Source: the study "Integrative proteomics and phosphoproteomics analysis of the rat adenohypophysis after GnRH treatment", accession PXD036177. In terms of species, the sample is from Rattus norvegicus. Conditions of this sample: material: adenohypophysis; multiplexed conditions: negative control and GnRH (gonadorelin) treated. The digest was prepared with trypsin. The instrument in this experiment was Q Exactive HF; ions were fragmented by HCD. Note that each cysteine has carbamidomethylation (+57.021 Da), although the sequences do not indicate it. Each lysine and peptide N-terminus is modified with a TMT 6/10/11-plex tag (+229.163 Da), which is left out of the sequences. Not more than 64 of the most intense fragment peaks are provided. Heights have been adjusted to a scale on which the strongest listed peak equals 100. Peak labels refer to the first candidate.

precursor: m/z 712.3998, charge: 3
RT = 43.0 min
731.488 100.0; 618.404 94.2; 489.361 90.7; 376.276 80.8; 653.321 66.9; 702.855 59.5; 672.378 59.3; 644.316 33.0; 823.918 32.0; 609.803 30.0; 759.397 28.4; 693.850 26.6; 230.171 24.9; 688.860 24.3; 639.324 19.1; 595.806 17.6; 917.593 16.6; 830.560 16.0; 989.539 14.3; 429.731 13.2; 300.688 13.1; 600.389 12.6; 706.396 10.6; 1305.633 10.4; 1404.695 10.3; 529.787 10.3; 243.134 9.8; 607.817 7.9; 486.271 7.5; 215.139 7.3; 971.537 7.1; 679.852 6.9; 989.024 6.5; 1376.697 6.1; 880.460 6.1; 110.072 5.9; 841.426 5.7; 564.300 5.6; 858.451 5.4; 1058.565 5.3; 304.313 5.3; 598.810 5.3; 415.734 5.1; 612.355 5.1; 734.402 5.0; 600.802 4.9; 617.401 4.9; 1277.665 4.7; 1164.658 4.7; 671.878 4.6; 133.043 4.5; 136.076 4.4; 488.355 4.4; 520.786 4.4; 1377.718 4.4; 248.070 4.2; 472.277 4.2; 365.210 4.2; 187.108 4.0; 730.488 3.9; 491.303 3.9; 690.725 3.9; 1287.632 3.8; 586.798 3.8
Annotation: 376.276 [y(1) +K], 489.361 [y(2) +L], 618.404 [y(3) +E], 731.488 [y(4) +L], 830.560 [y(5) +V], 917.593 [y(6) +S], 1164.658 [y(8) +SC], 300.688 [b(3)(2+) +VRD], 365.210 [b(4)(2+) +E], 858.451 [b(5) +E], 429.731 [b(5)(2+)], 971.537 [b(6) +L], 486.271 [b(6)(2+)], 1058.565 [b(7) +S], 529.787 [b(7)(2+)], 609.803 [b(8)(2+) +C], 1305.633 [b(9) +S], 653.321 [b(9)(2+)], 1404.695 [b(10) +V], 702.855 [b(10)(2+)], 759.397 [b(11)(2+) +L], 823.918 [b(12)(2+) +E], 880.460 [b(13)(2+) +L], 600.389 [y(3)-18], 841.426 [b(5)-17], 520.786 [b(7)-18(2+)], 600.802 [b(8)-18(2+)], 1287.632 [b(9)-18], 644.316 [b(9)-18(2+)], 693.850 [b(10)-18(2+)], 706.396 [precursor-18(3+)], 187.108 [internal SV], 215.139 [internal EL-28], 243.134 [internal EL], 248.070 [internal SC], 133.043 [C(cam) immonium], 230.171 [whole tag]
ID: VRDEELSCSVLELK, probability 99%
Modified residues: only the fixed ones
Elemental formula: C86[13C]8H161N21[15N]2O30S
Monoisotopic mass: 2134.1710 Da
Precursor error: +3.1 ppm